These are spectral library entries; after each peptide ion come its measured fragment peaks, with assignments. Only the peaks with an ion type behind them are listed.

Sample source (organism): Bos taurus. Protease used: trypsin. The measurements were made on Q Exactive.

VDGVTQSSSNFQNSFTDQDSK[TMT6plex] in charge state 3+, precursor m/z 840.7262
101.071(1258) (imm(Q))
120.081(6976) (imm(F))
187.108(676) (a2+)
202.082(926) (internal-SN)
215.102(1400) (b2+)
230.114(1379) (internal-TQ)
230.170(10000) (whole tag)
244.093(819) (internal-DQ)
272.124(3684) (b3+)
276.134(637) (internal-FQ)
343.198(1305) (a4+)
371.193(722) (b4+)
376.275(4667) (y1+)
463.307(6155) (y2+)
578.335(3497) (y3+)
689.369(1479) (y4-NH3+)
706.394(2271) (y4+)
821.419(2424) (y5+)
922.469(2902) (y6+)
1069.535(866) (y7+)
1156.574(605) (y8+)
How sure: 0.99

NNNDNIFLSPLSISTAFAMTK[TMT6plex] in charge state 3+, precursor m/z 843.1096
120.081(10000) (imm(F))
173.128(1449) (internal-LS-CO)
183.113(762) (internal-LS-H2O)
183.149(2095) (internal-PL-CO)
185.092(880) (internal-SP)
191.118(888) (internal-AF-CO)
201.123(1491) (internal-LS)
211.144(1452) (internal-PL)
219.112(870) (internal-AF)
229.093(1294) (b2+)
230.170(9309) (whole tag)
280.165(3754) (internal-LSP-H2O)
298.175(2033) (internal-LSP)
376.275(8138) (y1+)
458.162(868) (b4+)
477.323(5526) (y2+)
608.364(5465) (y3+)
668.264(1112) (b6-NH3+)
679.401(4332) (y4+)
685.286(1260) (b6+)
826.469(3637) (y5+)
897.505(1332) (y6+)
1085.585(1254) (y8+)
How sure: 0.99

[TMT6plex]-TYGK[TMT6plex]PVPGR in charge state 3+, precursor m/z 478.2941
112.087(1415) (imm(R-NH3))
136.076(1560) (imm(Y))
158.092(1758) (y1-NH3+)
175.119(6661) (y1+)
215.114(950) (y2-NH3+)
230.170(10000) (whole tag)
303.223(1025) (a1+)
312.166(4858) (y3-NH3+)
329.193(3264) (y3+)
331.218(1831) (b1+)
454.784(6123) (b4++)
470.301(960) (y7++)
525.315(3073) (y5+)
551.832(1905) (y8++)
552.844(4381) (b6++)
How sure: 0.99